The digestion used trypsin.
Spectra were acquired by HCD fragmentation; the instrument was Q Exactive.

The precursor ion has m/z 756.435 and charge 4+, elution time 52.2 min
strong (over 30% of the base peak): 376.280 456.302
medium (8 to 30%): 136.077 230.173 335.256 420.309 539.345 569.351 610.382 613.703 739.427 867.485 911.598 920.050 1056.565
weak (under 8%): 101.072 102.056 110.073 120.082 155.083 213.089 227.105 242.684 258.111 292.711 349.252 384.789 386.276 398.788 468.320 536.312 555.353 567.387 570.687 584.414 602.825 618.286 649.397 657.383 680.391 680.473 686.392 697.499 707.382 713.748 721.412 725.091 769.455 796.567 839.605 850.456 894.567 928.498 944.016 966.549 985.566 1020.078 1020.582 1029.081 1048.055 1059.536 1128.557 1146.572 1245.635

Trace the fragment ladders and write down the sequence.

Given a precursor m/z of 756.435 and a charge of 4+, the neutral mass equals 3021.711 Da.

The y ladder begins at 19.018 (water plus a proton) and is read from the C-terminus:
y1 376.280: +357.262 = K(+229.16)
y2 539.345: +163.065 = Y
y3 610.382: +71.037 = A
y4 739.427: +129.045 = E
y5 867.485: +128.058 = Q
y6 966.549: +99.064 = V
Whole peptide (MH+) minus the last y ion: 2056.17 = a gap, not read here

b ladder from the N-terminus, baseline proton = 1.007:
b1 386.276: +385.269 = R with the terminal +229.16
b3 584.414: +198.138 = maybe V + V
b4 697.499: +113.085 = L/I
b5 796.567: +99.068 = V
b6 911.598: +115.031 = D

b 911.598 plus y 966.549 differs from the neutral mass plus two protons by 1145.58 = a gap, not read here

Reading, N- to C-terminus: (+229.16)-R<gap 198.138>LVD<gap 1145.58>VQEAYK(+229.16) (unresolved stretches are given as masses). Read L as L or I.

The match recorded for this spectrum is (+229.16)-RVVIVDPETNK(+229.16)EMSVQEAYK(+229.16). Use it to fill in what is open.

VV weighs 198.137, for the gap of 198.138.
PETNK(+229.16)EMS weighs 1145.559, for the gap of 1145.58.
Its calculated mass is 3021.678 Da, and the precursor gives 3021.711.

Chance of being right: 0.99
Assigned peaks: 376.280 (y(1) +K(+229.16)), 539.345 (y(2) +Y), 610.382 (y(3) +A), 739.427 (y(4) +E), 867.485 (y(5) +Q), 966.549 (y(6) +V), 1056.565 (y(14)^2), 386.276 (b(1) +(+229.16)-R), 584.414 (b(3) +VV), 292.711 (b(3)^2), 697.499 (b(4) +I), 349.252 (b(4)^2), 796.567 (b(5) +V), 398.788 (b(5)^2), 911.598 (b(6) +D), 456.302 (b(6)^2), 569.351 (b(8)^2 +PE), 570.687 (b(11)^3 +TNK(+229.16)), 920.050 (b(12)^2 +E), 613.703 (b(12)^3), 985.566 (b(13)^2 +M), 657.383 (b(13)^3), 1029.081 (b(14)^2 +S), 686.392 (b(14)^3), 721.412 (y(4)-H2O), 850.456 (y(5)-NH3), 1048.055 (y(14)-NH3^2), 468.320 (b(2)-NH3), 567.387 (b(3)-NH3), 680.473 (b(4)-NH3), 894.567 (b(6)-NH3), 1020.078 (b(14)-H2O^2), 1020.582 (b(14)-NH3^2), 213.089 (DP internal), 227.105 (PE internal), 258.111 (QE internal), 928.498 (PETNK(+229.16)E internal), 101.072 (Q immonium), 102.056 (E immonium), 136.077 (Y immonium), 230.173 (cleaved tag)